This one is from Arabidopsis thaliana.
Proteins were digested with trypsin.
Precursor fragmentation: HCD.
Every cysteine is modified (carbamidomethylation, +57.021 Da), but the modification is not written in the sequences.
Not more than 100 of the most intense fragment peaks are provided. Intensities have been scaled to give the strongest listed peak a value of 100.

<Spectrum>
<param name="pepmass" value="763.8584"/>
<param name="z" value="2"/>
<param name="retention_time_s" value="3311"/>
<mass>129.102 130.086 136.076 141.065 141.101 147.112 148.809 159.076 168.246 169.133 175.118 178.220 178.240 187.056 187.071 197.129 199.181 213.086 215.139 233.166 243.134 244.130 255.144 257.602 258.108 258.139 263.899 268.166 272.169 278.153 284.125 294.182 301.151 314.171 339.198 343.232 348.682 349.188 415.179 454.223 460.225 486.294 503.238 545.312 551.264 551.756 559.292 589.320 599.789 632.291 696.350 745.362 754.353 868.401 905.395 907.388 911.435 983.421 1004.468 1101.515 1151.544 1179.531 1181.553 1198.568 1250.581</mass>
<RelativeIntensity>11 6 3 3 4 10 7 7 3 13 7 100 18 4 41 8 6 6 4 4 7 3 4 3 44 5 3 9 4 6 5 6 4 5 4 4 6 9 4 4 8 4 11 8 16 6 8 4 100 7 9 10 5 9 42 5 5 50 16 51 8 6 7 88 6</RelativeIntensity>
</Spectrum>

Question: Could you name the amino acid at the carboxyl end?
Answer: Arginine [R].

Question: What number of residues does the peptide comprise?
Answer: It has 14 residues.

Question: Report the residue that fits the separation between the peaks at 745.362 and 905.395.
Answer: The two peaks differ by 160.033; this matches cysteine (C) with carbamidomethylation, residue mass 160.031.

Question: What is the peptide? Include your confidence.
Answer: GEAAPPVCLEACPR
Conf.: 0.99

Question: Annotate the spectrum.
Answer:
159.076 → a2
169.133 → internal PV-CO
175.118 → y1
187.071 → b2
197.129 → internal PV
215.139 → internal LE-CO
243.134 → internal LE
255.144 → y2-NH3
258.108 → b3
272.169 → y2
294.182 → internal PPV
314.171 → internal LEA
415.179 → y3-NH3
503.238 → y4
551.264 → y9++
599.789 → y10++
745.362 → y6
905.395 → y7
1004.468 → y8
1101.515 → y9
1198.568 → y10

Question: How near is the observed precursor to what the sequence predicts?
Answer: That is an error of +0.3 ppm, since the calculated m/z is 763.8581.

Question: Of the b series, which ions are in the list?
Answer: b2 and b3.

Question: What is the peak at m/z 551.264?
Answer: Peak at m/z 551.264, assigned y9++: the last 9 residues (PVCLEACPR), charge 2+.

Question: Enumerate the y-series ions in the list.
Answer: y1, y2, y4, y6, y7, y8, y9 and y10.